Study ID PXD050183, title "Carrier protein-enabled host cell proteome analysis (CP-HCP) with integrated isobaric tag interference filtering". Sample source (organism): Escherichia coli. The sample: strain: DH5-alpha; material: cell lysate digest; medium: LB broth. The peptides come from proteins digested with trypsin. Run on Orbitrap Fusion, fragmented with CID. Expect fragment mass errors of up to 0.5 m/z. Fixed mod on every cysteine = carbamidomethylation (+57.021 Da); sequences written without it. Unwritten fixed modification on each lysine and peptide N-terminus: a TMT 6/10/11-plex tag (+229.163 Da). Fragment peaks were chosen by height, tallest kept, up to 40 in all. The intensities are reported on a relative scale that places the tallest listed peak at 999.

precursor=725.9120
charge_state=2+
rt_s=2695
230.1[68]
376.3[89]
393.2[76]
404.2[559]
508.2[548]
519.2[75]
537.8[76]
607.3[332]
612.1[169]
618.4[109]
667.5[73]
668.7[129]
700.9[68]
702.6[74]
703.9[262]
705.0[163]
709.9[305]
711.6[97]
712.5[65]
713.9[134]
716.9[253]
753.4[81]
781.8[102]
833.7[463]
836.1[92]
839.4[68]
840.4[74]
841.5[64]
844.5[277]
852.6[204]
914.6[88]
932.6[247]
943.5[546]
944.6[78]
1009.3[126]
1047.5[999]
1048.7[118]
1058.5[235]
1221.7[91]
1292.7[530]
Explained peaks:
404.2 → y4
519.2 → y5 +D
618.4 → y6 +V
844.5 → y8 +LL
943.5 → y9 +V
1058.5 → y10 +D
393.2 → b1 +Y
508.2 → b2 +D
607.3 → b3 +V
833.7 → b5 +LL
932.6 → b6 +V
1047.5 → b7 +D
702.6 → b4-H2O
914.6 → b6-H2O
716.9 → precursor-H2O 2+
944.6 → y9 isotope
1048.7 → b7 isotope
Proposed peptide: YDVLLVDTAGR
Conf.: 0.99
Monoisotopic mass: 1449.8030 Da
Bond coverage: 6 of 10
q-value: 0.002
Protein: Signal recognition particle protein (ffh, P0AGD9)
Residues: 184-194
Organism: Escherichia coli
Observed mass: 1449.809 Da
Peptide ends: one end was not made by the enzyme
Stretches of unproven order: T8-R11